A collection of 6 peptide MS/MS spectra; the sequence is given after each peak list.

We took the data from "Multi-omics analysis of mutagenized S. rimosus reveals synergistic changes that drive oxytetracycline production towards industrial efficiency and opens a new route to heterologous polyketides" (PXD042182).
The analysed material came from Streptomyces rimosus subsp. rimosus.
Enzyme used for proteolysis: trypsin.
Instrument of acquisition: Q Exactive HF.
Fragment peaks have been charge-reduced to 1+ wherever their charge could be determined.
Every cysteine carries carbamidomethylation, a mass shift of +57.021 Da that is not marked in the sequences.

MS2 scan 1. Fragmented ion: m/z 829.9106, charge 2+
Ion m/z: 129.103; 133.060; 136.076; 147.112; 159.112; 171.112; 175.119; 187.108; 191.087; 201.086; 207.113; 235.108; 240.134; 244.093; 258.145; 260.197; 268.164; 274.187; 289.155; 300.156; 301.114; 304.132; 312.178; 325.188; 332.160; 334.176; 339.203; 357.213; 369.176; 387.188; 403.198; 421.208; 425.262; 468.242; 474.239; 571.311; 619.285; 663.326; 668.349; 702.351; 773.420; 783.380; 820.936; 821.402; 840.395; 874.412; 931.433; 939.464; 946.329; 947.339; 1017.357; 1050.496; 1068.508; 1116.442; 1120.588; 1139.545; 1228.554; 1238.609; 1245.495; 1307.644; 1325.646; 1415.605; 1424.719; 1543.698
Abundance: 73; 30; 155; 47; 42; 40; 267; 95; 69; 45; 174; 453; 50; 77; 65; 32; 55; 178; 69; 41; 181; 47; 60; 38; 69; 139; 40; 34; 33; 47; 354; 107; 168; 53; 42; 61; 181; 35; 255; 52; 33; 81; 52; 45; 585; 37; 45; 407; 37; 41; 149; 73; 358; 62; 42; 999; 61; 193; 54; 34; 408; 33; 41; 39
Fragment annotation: 175.119 = y1+, 312.178 = y2+, 425.262 = y3+, 668.349 = y5+, 783.380 = y6+, 840.395 = y7+, 939.464 = y8+, 1068.508 = y9+, 1139.545 = y10+, 1238.609 = y11+, 1325.646 = y12+, 663.326 = y12++, 1424.719 = y13+, 235.108 = b2+, 334.176 = b3+, 421.208 = b4+, 1050.496 = y9-H2O+, 1307.644 = y12-H2O+, 403.198 = b4-H2O+, 702.351 = b7-H2O+, 207.113 = a2+, 821.402 = parent-NH3++, 159.112 = int VS-CO, 171.112 = int AV, 187.108 = int VS, 201.086 = int AE, 240.134 = int AVS-H2O, 244.093 = int DQ, 258.145 = int AVS, 300.156 = int VAE, 301.114 = int GDQ, 357.213 = int AVSV, 387.188 = int SVAE, 136.076 = immonium Y
Peptide: YAVSVAEVGDQDLHR, high
Mods: none; Error: +0.4 ppm; Matched intensity: 77%; Cleavages seen: 12 of 14; Protein match: DUF503 domain-containing protein (SRIMR7_10710, A0ABY3YX67)

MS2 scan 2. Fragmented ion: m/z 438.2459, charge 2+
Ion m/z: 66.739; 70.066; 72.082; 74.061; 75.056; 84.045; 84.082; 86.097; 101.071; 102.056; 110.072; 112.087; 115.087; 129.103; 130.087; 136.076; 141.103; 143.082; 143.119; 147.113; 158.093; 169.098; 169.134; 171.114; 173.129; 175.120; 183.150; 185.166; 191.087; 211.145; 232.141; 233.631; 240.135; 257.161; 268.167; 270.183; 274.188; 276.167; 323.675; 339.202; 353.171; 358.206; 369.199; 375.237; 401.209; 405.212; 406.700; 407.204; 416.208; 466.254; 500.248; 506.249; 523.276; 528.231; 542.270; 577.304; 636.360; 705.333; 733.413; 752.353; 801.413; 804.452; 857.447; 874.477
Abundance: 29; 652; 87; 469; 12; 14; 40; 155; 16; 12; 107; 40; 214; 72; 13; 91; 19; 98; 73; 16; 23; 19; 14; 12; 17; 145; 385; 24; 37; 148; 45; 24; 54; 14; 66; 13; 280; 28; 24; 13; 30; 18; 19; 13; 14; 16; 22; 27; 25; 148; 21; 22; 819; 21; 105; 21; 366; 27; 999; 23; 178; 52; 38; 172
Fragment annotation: 175.120 = y1+, 232.141 = y2+, 369.199 = y3+, 466.254 = y4+, 233.631 = y4++, 523.276 = y5+, 636.360 = y6+, 733.413 = y7+, 804.452 = y8+, 143.082 = b2+, 240.135 = b3+, 158.093 = y1-NH3+, 506.249 = y5-NH3+, 115.087 = a2+, 141.103 = int AP-CO, 143.119 = int LG-CO, 169.098 = int AP, 171.114 = int LG, 183.150 = int PL-CO, 211.145 = int PL, 268.167 = int PLG, 339.202 = int APLG, 70.066 = immonium P, 86.097 = immonium L/I, 110.072 = immonium H, 112.087 = immonium R-NH3
Peptide: AAPLGPHGR, high
Mods: none; Error: -0.1 ppm; Matched intensity: 69%; Cleavages seen: 8 of 8; Protein match: Fatty acyl-CoA reductase (acr2, A0ABY3YXS5)

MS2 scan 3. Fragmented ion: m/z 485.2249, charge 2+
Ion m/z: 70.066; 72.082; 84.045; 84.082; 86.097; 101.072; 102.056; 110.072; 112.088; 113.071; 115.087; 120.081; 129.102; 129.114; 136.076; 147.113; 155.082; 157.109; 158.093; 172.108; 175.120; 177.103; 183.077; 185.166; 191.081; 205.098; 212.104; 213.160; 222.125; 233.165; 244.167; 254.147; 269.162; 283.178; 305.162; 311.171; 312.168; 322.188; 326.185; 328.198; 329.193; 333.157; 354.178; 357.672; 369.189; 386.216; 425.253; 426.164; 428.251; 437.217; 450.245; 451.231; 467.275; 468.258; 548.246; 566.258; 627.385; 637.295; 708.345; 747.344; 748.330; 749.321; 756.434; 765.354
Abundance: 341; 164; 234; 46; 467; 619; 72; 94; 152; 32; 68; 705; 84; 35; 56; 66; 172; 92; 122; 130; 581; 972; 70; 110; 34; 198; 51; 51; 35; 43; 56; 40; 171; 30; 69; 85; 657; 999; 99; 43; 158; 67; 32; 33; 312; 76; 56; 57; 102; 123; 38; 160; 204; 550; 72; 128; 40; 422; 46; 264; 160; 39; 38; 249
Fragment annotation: 175.120 = y1+, 322.188 = y2+, 437.217 = y3+, 566.258 = y4+, 637.295 = y5+, 765.354 = y6+, 205.098 = b2+, 333.157 = b3+, 157.109 = y1-H2O+, 158.093 = y1-NH3+, 548.246 = y4-H2O+, 747.344 = y6-H2O+, 748.330 = y6-NH3+, 177.103 = a2+, 305.162 = a3+, 84.045 = immonium E-H2O, 101.072 = immonium Q, 102.056 = immonium E, 112.088 = immonium R-NH3, 120.081 = immonium F, 129.114 = immonium R
Peptide: GFQAEDFR, high
Mods: none; Error: +0.1 ppm; Matched intensity: 55%; Cleavages seen: 6 of 7; Protein match: Serine hydroxymethyltransferase (glyA1, A0ABY3YXY0)

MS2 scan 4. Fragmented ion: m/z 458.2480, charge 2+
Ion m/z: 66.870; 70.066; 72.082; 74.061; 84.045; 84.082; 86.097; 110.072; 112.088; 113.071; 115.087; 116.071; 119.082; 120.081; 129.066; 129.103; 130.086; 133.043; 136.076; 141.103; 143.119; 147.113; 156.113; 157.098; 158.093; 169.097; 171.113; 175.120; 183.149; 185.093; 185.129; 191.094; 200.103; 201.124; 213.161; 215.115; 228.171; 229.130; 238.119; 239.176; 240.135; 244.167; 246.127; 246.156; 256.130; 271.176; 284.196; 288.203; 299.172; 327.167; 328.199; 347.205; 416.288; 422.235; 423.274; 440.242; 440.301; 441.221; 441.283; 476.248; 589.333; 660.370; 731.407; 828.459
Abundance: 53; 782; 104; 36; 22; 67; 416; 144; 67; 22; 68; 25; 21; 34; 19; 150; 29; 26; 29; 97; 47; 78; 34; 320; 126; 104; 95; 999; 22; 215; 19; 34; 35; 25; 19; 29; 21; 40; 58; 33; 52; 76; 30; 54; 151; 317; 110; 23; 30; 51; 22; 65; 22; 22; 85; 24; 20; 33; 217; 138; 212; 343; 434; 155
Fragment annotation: 175.120 = y1+, 246.156 = y2+, 347.205 = y3+, 476.248 = y4+, 589.333 = y5+, 660.370 = y6+, 731.407 = y7+, 828.459 = y8+, 185.093 = b2+, 256.130 = b3+, 327.167 = b4+, 158.093 = y1-NH3+, 229.130 = y2-NH3+, 238.119 = b3-H2O+, 157.098 = a2+, 299.172 = a4+, 141.103 = int PA-CO, 169.097 = int PA, 185.129 = int AL, 240.135 = int PAA, 70.066 = immonium P, 74.061 = immonium T, 84.045 = immonium E-H2O, 86.097 = immonium L/I, 112.088 = immonium R-NH3
Peptide: SPAALETAR, high
Mods: none; Error: -0.8 ppm; Matched intensity: 69%; Cleavages seen: 8 of 8; Protein match: Phthiocerol/phenolphthiocerol synthesis polyketide synthase type I PpsE (ppsE3, A0ABY3ZBR3)

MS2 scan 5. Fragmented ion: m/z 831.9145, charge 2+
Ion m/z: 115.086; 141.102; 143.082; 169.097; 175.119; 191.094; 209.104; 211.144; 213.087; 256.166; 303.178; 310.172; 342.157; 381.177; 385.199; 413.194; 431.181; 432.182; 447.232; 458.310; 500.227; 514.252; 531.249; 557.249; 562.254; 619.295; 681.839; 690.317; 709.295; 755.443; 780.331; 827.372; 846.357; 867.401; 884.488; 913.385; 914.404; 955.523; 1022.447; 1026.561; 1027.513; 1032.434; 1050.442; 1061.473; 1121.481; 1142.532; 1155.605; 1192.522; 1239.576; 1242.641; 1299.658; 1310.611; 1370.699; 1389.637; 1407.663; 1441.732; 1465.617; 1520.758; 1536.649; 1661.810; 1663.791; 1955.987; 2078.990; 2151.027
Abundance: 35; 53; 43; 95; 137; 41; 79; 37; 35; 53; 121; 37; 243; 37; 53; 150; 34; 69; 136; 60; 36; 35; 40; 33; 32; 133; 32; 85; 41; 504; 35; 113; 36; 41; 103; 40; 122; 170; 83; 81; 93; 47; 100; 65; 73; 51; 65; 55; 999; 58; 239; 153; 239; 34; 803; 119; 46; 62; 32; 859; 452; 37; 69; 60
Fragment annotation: 175.119 = y1+, 447.232 = y5+, 562.254 = y6+, 690.317 = y8+, 827.372 = y9+, 914.404 = y10+, 514.252 = y11++, 1142.532 = y12+, 1239.576 = y13+, 1310.611 = y14+, 1407.663 = y15+, 1520.758 = y16+, 143.082 = b2+, 256.166 = b3+, 1389.637 = y15-H2O+, 115.086 = a2+, 381.177 = int PAPD
Peptide: AALPAPDLSHAGDGTGGR, high
Mods: none; Error: +1.4 ppm; Matched intensity: 36%; Cleavages seen: 12 of 17; Protein match: Tyrocidine synthase 3 (tycC3, A0ABY3YY77)

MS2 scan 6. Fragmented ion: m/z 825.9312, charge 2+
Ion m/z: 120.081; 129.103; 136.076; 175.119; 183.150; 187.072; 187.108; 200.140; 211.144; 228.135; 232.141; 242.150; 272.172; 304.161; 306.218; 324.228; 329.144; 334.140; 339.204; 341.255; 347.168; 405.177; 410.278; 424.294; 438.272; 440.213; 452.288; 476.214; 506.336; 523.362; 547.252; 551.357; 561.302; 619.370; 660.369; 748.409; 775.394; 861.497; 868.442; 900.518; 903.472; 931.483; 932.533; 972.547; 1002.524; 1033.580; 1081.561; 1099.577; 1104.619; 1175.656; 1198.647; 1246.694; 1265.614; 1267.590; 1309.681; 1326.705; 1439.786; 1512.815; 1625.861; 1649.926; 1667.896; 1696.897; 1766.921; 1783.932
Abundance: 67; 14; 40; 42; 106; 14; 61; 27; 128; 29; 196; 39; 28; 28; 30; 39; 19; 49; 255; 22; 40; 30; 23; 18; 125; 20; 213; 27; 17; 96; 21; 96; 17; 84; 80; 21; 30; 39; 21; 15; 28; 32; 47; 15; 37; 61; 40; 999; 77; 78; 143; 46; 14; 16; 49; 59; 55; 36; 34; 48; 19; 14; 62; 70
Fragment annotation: 175.119 = y1+, 272.172 = y2+, 619.370 = y5+, 748.409 = y6+, 861.497 = y7+, 932.533 = y8+, 1033.580 = y9+, 1104.619 = y10+, 1175.656 = y11+, 1246.694 = y12+, 187.072 = b2+, 334.140 = b3+, 405.177 = b4+, 476.214 = b5+, 547.252 = b6+, 120.081 = immonium F
Peptide: DAFAAAATALEPHLPR, high
Mods: none; Error: -2.8 ppm; Matched intensity: 17%; Cleavages seen: 12 of 15; Protein match: Phosphotransferase enzyme family protein (SRIMR7_08490, A0ABY3YVW7)